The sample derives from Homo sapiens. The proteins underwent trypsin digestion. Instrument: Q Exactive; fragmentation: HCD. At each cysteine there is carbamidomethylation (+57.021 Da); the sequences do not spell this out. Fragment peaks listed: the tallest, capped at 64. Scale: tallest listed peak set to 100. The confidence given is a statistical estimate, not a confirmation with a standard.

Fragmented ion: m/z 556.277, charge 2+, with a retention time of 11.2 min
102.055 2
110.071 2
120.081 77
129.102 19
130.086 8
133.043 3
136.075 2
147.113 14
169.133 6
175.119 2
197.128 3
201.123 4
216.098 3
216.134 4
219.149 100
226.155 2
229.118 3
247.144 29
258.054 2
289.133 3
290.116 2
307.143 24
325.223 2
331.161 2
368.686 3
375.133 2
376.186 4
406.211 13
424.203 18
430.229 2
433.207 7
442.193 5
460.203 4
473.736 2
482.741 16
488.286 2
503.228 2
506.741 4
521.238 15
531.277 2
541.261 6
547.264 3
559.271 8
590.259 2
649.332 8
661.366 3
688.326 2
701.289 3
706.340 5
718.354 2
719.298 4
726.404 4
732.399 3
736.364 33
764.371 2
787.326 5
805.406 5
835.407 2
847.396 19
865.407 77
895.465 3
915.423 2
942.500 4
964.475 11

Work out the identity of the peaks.
219.149 [a2]; 120.081 [F immonium]; 865.407 [y7]; 736.364 [y6]; 247.144 [b2]; 307.143 [y2]; 847.396 [y7-H2O]; 129.102 [y1-H2O]; 424.203 [y7-H2O^2]; 482.741 [y8^2]; 521.238 [y4]; 147.113 [y1]; 406.211 [y3]; 964.475 [y8]; 130.086 [y1-NH3]; 649.332 [y5]; 433.207 [y7^2]; 706.340 [b6]; 805.406 [b7]; 460.203 [int(ESKD)]; 376.186 [b3]; 216.134 [int(SK)]; 201.123 [int(VE-CO)]; 229.118 [int(VE)]; 133.043 [C(cam) immonium]; 289.133 [y2-H2O]; 368.686 [y6^2]; 547.264 [precursor-H2O^2]; 102.055 [E immonium]; 503.228 [y4-H2O]; 331.161 [int(SKD)]; 290.116 [y2-NH3]; 718.354 [y6-H2O]; 375.133 [int(DVC)]; 473.736 [y8-H2O^2]; 430.229 [int(SKDV)]; 688.326 [b6-H2O]

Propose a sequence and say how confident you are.
FVESKDVCK
Confidence in the match: near certain

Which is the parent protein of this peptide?
Albumin (ALB, P02768), residues 333 to 341.

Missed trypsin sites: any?
The peptide has 1, after K5.

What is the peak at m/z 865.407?
m/z 865.407 represents y7, namely the last 7 residues (ESKDVCK), charge 1+.

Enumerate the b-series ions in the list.
b2, b3, b6 and b7.